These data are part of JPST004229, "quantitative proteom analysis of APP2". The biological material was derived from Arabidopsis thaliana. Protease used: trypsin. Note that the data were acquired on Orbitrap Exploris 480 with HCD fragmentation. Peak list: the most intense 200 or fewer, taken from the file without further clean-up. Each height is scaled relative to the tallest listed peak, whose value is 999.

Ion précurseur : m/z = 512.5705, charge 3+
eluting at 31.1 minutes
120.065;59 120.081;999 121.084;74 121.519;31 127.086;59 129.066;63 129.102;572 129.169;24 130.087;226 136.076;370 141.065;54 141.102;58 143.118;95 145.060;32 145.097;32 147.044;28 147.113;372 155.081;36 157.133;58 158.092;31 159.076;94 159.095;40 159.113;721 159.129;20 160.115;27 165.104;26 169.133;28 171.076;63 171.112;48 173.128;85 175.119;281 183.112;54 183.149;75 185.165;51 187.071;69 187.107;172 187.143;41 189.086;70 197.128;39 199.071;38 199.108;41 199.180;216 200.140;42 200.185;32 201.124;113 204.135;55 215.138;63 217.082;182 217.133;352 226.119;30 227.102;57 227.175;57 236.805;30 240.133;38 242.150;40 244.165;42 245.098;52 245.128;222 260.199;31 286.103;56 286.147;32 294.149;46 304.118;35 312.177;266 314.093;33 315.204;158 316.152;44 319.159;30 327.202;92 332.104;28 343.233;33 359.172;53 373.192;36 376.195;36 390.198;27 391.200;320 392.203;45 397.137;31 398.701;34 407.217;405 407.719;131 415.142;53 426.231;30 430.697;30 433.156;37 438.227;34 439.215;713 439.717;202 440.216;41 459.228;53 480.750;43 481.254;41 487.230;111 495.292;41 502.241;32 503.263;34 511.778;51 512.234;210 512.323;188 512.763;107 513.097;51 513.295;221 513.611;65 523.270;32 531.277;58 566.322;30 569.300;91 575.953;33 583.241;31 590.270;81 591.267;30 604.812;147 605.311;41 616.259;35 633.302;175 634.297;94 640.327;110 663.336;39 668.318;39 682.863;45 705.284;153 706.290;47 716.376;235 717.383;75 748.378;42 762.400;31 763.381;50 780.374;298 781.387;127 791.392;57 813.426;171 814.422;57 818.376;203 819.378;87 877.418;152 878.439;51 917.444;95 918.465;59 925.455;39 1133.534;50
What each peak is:
y1+: 175.12
y2+: 312.18
y4+: 590.27
y5+: 705.28
y6+: 818.38
y7+: 917.44
y7++: 459.23
y9+: 1133.53
b2+: 187.11
y1-NH3+: 158.09
y10-NH3++: 616.26
a2+: 159.11
internal VTD: 316.15
internal TDSE: 433.16
Imm-Y: 136.08
a2+ isotope: 160.12
y5+ isotope: 706.29
y6+ isotope: 819.38
Suggested sequence: SVTDSEVLDYDHR (high)
Elemental formula: C64H98N18O26; Error: -0.2 ppm; Share of listed intensity explained: 19%; Backbone bonds with an ion: 8 of 12; From protein: Pleckstrin homology domain-containing protein 1 (PH1, Q9ST43); Location: 132-144; Neutral mass: 1534.690 Da; Residues the ladder does not order: S1-V2, T3-D4, S5-E6, Y10-D11